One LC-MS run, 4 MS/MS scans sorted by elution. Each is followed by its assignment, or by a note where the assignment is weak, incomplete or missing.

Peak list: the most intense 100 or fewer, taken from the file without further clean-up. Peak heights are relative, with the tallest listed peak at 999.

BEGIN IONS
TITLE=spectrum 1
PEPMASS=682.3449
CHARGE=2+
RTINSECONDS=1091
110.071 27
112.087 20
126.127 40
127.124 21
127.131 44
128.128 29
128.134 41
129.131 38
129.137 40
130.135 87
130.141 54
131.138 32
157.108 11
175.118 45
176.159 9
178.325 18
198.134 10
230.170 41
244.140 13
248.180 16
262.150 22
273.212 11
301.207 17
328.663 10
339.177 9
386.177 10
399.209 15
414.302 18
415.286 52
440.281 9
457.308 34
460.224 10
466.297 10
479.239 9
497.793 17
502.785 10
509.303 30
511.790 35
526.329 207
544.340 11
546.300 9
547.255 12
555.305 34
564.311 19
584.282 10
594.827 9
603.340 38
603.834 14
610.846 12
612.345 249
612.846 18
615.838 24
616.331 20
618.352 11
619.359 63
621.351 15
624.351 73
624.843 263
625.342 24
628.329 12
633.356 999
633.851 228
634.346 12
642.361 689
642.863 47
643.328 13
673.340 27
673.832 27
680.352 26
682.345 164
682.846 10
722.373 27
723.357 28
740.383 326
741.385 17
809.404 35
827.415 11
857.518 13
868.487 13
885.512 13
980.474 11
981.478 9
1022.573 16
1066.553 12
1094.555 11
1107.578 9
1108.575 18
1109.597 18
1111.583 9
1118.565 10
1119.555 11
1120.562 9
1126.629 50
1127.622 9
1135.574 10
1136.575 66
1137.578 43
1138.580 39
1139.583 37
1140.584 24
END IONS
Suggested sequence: [+229.1629]-ARS[+79.9663]PPFHSR
ID confidence: 55%
Lower-ranked matches: [+229.1629]-ARSPPFHS[+79.9663]R 40%
Measured neutral mass: 1362.675 Da
Ions assigned (first sequence):
imm. H: 110.07
imm. R-17: 112.09
tag reporter: 126.13
tag reporter: 127.12
tag reporter: 127.13
tag reporter: 128.13
tag reporter: 128.13
tag reporter: 129.13
tag reporter: 129.14
tag reporter: 130.14
tag reporter: 130.14
tag reporter: 131.14
y1-18: 157.11
y1: 175.12
tag ion: 230.17
y2-18: 244.14
y2: 262.15
a1: 273.21
b1: 301.21
y3: 399.21
b2-17: 440.28
b2: 457.31
PPFH internal: 479.24
b7-98^2+: 502.79
b3-98: 526.33
b8-98^2+: 546.30
precursor-98^2+: 633.36
y5: 643.33
precursor-18^2+: 673.34
precursor-17^2+: 673.83
precursor^2+: 682.35
precursor^2+ M+1: 682.85
y6-18: 722.37
y6-17: 723.36
y6: 740.38
y6 M+1: 741.39
y7-98: 809.40

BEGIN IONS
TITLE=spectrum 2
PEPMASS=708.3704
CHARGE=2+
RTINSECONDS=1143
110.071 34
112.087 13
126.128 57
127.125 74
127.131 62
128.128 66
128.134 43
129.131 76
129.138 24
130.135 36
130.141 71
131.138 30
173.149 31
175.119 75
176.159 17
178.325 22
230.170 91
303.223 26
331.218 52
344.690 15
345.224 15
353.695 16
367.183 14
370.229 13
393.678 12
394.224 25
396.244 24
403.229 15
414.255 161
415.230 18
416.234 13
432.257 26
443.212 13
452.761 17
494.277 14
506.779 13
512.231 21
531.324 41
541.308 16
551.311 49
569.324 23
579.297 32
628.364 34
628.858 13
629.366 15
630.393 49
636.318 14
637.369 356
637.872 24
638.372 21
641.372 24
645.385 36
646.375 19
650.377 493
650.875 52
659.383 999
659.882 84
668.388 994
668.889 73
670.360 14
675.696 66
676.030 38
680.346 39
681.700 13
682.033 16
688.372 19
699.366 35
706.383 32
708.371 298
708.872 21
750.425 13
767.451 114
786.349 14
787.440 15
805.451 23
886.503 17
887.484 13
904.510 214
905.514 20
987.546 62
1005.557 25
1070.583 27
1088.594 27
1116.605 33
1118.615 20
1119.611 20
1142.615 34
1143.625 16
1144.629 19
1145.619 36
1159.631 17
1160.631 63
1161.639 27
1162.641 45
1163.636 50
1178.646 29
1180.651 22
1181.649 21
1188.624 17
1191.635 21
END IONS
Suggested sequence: [+229.1629]-TT[+79.9663]HHVVSGLR
ID confidence: 95%
Theoretical neutral mass: 1414.7285 Da
Precursor mass error: -1.6 ppm
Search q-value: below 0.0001
Measured neutral mass: 1414.726 Da
Ions assigned:
imm. H: 110.07
imm. R-17: 112.09
tag reporter: 126.13
tag reporter: 127.13
tag reporter: 127.13
tag reporter: 128.13
tag reporter: 128.13
tag reporter: 129.13
tag reporter: 129.14
tag reporter: 130.14
tag reporter: 130.14
tag reporter: 131.14
y1: 175.12
tag ion: 230.17
a1: 303.22
b1: 331.22
y3: 345.22
b5-98^2+: 394.22
b2-98: 414.26
y4-17: 415.23
y4: 432.26
b5^2+: 443.21
y8^2+: 452.76
y9-98^2+: 494.28
b2: 512.23
y5: 531.32
b3-98: 551.31
y6: 630.39
precursor-98^2+: 659.38
precursor-98^2+ M+1: 659.88
b4-98: 688.37
precursor-18^2+: 699.37
precursor^2+: 708.37
precursor^2+ M+1: 708.87
y7-17: 750.43
y7: 767.45
b4: 786.35
b5-98: 787.44
b6-98: 886.50
y8-17: 887.48
y8: 904.51
y8 M+1: 905.51
y9-98: 987.55

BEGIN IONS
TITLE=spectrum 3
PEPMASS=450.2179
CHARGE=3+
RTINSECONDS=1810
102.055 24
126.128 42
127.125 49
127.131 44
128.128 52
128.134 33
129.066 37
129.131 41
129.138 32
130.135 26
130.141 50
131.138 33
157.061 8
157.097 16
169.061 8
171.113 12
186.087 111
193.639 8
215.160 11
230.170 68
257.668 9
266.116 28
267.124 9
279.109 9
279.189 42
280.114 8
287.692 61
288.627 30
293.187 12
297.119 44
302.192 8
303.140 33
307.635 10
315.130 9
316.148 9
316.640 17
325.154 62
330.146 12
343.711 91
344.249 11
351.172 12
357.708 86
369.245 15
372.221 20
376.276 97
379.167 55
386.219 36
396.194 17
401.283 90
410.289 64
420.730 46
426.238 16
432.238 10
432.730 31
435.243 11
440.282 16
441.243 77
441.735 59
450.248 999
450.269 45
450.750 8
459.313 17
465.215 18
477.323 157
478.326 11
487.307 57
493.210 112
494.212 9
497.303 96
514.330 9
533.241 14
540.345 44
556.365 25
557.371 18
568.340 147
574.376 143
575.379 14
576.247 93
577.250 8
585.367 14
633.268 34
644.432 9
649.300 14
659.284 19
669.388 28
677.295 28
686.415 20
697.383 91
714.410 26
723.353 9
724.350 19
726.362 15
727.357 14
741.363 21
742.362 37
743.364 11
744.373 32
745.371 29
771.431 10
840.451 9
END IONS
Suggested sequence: [+229.1629]-C[+45.9877]NT[+79.9663]TPTK[+229.1629]
ID confidence: 85%
Lower-ranked matches: [+229.1629]-C[+45.9877]NTT[+79.9663]PTK[+229.1629] 10%
Theoretical neutral mass: 1347.6334 Da
Precursor mass error: -1.1 ppm
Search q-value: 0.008
Measured neutral mass: 1347.632 Da
Ions assigned (first sequence):
tag reporter: 126.13
tag reporter: 127.13
tag reporter: 127.13
tag reporter: 128.13
tag reporter: 128.13
tag reporter: 129.13
tag reporter: 129.14
tag reporter: 130.14
tag reporter: 130.14
tag reporter: 131.14
tag ion: 230.17
y3^2+: 287.69
a1: 351.17
y1: 376.28
b1: 379.17
y2-18: 459.31
a2: 465.22
y2: 477.32
y2 M+1: 478.33
b2: 493.21
b2 M+1: 494.21
y3-18: 556.37
y3-18 M+1: 557.37
y3: 574.38
y3 M+1: 575.38
b3-98: 576.25
b3-98 M+1: 577.25
b4-98: 677.30

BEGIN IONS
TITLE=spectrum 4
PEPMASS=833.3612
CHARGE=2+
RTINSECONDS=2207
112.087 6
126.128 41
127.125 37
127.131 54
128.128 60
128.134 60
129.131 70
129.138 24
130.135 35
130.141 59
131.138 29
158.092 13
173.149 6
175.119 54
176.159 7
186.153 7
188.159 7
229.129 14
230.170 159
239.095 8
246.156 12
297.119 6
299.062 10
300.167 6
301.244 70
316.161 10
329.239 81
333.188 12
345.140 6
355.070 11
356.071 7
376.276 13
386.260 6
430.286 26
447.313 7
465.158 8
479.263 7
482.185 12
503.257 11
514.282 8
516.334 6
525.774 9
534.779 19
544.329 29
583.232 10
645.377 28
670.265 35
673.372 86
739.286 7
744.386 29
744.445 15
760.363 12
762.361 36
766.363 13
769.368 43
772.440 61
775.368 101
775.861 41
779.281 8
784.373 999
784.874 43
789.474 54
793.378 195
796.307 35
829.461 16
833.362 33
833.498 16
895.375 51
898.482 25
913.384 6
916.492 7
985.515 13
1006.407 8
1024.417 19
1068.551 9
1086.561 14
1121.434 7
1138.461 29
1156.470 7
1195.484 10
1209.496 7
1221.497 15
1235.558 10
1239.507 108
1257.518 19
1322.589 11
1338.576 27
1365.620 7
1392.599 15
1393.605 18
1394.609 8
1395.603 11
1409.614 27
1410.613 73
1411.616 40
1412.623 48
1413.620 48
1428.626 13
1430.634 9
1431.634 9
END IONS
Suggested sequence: [+229.1629]-VTNEVGS[+79.9663]STC[+45.9877]SAR
ID confidence: 95%
Theoretical neutral mass: 1664.7102 Da
Precursor mass error: -1.4 ppm
Measured neutral mass: 1664.708 Da
Ions assigned:
imm. R-17: 112.09
tag reporter: 126.13
tag reporter: 127.13
tag reporter: 127.13
tag reporter: 128.13
tag reporter: 128.13
tag reporter: 129.13
tag reporter: 129.14
tag reporter: 130.14
tag reporter: 130.14
tag reporter: 131.14
y1-17: 158.09
y1: 175.12
y2-17: 229.13
tag ion: 230.17
y2: 246.16
a1: 301.24
y3-17: 316.16
b1: 329.24
y3: 333.19
TNE internal: 345.14
b2: 430.29
y4-17: 465.16
y4: 482.19
a3: 516.33
b3: 544.33
y5: 583.23
a4: 645.38
y6: 670.27
b4: 673.37
y7-98: 739.29
a5: 744.45
b5: 772.44
precursor-98^2+: 784.37
precursor-98^2+ M+1: 784.87
y8-98: 796.31
b6: 829.46
precursor^2+: 833.36
y9-98: 895.38
b7-98: 898.48
b8-98: 985.52
y10-98: 1024.42
b9-98: 1086.56
y11-98: 1138.46
b10-98: 1235.56
y12-98: 1239.51
b11-98: 1322.59

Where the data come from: The analysed material came from Mus musculus. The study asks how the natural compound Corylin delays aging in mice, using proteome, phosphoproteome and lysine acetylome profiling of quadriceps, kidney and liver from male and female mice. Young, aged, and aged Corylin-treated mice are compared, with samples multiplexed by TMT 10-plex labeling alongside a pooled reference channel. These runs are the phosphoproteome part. Experimental condition: strain: C57BL/6J; material: quadriceps muscle; extract: TiO2 phosphopeptide enrichment (acetyl-lysine flow-through); sex: female; mixed groups: young, aged, aged + Corylin, pooled reference. For digestion, trypsin was used. Recorded on Orbitrap Fusion Lumos.